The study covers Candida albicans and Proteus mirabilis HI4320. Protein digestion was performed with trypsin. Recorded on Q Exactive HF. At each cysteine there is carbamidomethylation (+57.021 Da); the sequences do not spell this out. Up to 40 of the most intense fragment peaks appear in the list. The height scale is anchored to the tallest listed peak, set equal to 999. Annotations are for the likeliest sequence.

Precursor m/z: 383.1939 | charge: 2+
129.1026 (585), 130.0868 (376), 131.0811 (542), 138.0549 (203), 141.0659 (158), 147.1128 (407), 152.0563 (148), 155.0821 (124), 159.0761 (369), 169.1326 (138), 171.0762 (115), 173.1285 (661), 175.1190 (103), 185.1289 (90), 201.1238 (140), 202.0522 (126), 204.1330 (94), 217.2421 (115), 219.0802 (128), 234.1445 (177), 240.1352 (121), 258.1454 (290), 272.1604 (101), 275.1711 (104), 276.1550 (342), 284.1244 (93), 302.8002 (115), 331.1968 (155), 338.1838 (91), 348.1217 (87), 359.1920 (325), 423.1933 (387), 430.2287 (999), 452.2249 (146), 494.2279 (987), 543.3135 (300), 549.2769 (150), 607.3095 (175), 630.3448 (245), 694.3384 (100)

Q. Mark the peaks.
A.
ion	m/z
y1	147.1128
y2	276.1550
y3	423.1933
y4	494.2279
y5	607.3095
y6	694.3384
b2	159.0761
b3	272.1604
y1-18	129.1026
y1-17	130.0868
y2-18	258.1454
y3-64	359.1920
y4-64	430.2287
y5-64	543.3135
y6-64	630.3448
b2-18	141.0659
a2	131.0811
int. SI-28	173.1285
int. IA	185.1289
int. SI	201.1238
int. AM[Oxidation]	219.0802
int. AM[Oxidation]E	348.1217

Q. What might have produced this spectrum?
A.
1. ASIAM[Oxidation]EK, probability 99%

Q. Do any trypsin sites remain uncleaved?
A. None present.